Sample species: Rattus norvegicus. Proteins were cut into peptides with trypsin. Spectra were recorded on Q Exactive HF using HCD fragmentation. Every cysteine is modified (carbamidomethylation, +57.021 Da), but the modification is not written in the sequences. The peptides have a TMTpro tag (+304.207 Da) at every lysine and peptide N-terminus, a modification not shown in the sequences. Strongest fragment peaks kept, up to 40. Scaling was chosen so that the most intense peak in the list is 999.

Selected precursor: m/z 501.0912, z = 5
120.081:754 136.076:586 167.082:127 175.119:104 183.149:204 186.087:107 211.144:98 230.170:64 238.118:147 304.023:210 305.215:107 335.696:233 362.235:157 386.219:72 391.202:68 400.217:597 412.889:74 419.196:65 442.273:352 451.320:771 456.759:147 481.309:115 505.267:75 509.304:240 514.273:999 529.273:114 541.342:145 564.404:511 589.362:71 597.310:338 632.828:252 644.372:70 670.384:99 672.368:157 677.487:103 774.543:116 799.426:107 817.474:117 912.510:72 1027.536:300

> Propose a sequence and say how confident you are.
HVEELDPSALANFPLLK - almost certain, 99%

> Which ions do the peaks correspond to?
120.08	immonium F
183.15	int. PL-CO
186.09	int. AN
211.14	int. PL
305.22	cleaved tag
335.70	b3 2+
400.22	b4 2+
442.27	b1
451.32	y1
456.76	b5 2+
505.27	b6-H2O 2+
514.27	b6 2+
541.34	b2
564.40	y2
597.31	b8-H2O 2+
632.83	b9-H2O 2+
670.38	b3
677.49	y3
774.54	y4
799.43	b4
912.51	b5
1027.54	b6